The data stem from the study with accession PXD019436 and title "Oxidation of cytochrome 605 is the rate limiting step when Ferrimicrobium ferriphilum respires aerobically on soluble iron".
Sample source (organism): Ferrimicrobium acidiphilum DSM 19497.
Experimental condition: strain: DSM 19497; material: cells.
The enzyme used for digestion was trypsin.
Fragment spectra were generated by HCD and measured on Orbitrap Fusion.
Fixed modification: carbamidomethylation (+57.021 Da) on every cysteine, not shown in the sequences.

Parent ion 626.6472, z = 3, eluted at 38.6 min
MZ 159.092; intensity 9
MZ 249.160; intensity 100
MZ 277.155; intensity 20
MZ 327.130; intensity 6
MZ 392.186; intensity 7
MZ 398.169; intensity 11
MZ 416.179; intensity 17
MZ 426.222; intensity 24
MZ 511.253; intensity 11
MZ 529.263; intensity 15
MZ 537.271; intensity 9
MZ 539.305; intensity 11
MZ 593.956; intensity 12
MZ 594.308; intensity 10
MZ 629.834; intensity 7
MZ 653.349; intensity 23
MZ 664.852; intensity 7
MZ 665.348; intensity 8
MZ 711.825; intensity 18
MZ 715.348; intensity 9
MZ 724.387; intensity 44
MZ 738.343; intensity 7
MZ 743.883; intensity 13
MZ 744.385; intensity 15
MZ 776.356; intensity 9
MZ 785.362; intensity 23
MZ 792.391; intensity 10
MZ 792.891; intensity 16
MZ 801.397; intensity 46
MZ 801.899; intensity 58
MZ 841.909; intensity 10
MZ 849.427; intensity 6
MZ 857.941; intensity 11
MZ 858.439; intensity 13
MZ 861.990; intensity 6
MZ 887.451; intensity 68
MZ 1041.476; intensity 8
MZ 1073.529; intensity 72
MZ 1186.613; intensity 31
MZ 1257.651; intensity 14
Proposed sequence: YLDGTAALWYANIGHGR (0.99)
Precursor mass error: -1.2 ppm; Matched intensity: 78%; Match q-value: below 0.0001; Neutral mass: 1876.920 Da
Fragment ions:
MZ 159.092; intensity 9; ann immonium W
MZ 249.160; intensity 100; ann a2+
MZ 277.155; intensity 20; ann b2+
MZ 327.130; intensity 6; ann unknown
MZ 392.186; intensity 7; ann b3+
MZ 398.169; intensity 11; ann unknown
MZ 416.179; intensity 17; ann unknown
MZ 426.222; intensity 24; ann y4+
MZ 511.253; intensity 11; ann unknown
MZ 529.263; intensity 15; ann unknown
MZ 537.271; intensity 9; ann y9++
MZ 539.305; intensity 11; ann y5+
MZ 593.956; intensity 12; ann unknown
MZ 594.308; intensity 10; ann unknown
MZ 629.834; intensity 7; ann unknown
MZ 653.349; intensity 23; ann y6+
MZ 664.852; intensity 7; ann y12++
MZ 665.348; intensity 8; ann y12++ M+1
MZ 711.825; intensity 18; ann unknown
MZ 715.348; intensity 9; ann unknown
MZ 724.387; intensity 44; ann y7+
MZ 738.343; intensity 7; ann unknown
MZ 743.883; intensity 13; ann y14++
MZ 744.385; intensity 15; ann y14++ M+1
MZ 776.356; intensity 9; ann unknown
MZ 785.362; intensity 23; ann unknown
MZ 792.391; intensity 10; ann y15-H2O++
MZ 792.891; intensity 16; ann y15-H2O++ M+1
MZ 801.397; intensity 46; ann y15++
MZ 801.899; intensity 58; ann y15++ M+1
MZ 841.909; intensity 10; ann unknown
MZ 849.427; intensity 6; ann y16-NH3++
MZ 857.941; intensity 11; ann y16++
MZ 858.439; intensity 13; ann y16++ M+1
MZ 861.990; intensity 6; ann unknown
MZ 887.451; intensity 68; ann y8+
MZ 1041.476; intensity 8; ann unknown
MZ 1073.529; intensity 72; ann y9+
MZ 1186.613; intensity 31; ann y10+
MZ 1257.651; intensity 14; ann y11+